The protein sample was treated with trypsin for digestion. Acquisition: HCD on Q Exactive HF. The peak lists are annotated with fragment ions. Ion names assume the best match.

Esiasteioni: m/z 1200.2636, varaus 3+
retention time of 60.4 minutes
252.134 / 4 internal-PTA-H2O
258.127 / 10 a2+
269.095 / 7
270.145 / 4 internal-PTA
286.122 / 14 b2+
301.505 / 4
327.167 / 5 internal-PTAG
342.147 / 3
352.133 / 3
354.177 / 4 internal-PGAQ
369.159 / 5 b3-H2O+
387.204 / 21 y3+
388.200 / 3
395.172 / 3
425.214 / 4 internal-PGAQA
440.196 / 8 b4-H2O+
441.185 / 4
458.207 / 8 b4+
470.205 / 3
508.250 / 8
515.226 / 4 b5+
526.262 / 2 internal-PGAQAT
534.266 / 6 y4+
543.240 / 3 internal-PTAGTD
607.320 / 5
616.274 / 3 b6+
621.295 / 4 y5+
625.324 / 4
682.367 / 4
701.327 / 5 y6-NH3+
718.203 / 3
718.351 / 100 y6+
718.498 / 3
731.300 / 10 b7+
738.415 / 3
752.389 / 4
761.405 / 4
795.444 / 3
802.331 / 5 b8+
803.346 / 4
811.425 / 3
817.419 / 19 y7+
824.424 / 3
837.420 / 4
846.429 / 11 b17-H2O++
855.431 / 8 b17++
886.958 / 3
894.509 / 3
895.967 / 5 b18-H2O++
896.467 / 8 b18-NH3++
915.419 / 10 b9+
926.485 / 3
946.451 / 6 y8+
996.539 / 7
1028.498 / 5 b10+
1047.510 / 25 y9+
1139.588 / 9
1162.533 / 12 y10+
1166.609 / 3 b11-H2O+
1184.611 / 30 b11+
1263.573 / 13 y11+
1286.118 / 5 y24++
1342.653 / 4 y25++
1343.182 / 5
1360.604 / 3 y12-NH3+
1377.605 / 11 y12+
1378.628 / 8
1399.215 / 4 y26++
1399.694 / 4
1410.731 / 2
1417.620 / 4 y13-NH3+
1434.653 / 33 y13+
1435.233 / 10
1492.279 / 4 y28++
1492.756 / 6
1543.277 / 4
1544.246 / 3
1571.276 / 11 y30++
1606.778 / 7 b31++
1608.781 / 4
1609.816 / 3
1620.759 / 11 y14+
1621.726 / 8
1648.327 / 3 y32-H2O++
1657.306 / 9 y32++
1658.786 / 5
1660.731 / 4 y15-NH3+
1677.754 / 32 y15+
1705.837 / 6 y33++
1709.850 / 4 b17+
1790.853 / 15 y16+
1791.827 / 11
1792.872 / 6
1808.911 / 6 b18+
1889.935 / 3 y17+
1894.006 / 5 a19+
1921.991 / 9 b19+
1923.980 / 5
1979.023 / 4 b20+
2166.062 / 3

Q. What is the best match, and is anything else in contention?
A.
* (+57.02)-MPTAGTDALLRPGAQATVIGWGNTDTEVPSFPDR, probability 85%
* M(+57.02)PTAGTDALLRPGAQATVIGWGNTDTEVPSFPDR, probability 5%
The fragments leave the site open.

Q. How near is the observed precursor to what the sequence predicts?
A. The mass error is +4.7 ppm, as the calculated m/z is 1200.2580.

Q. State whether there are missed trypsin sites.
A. No missed sites.

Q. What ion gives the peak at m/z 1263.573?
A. The signal at m/z 1263.573 corresponds to y11+, namely the last 11 residues (TDTEVPSFPDR), charge 1+.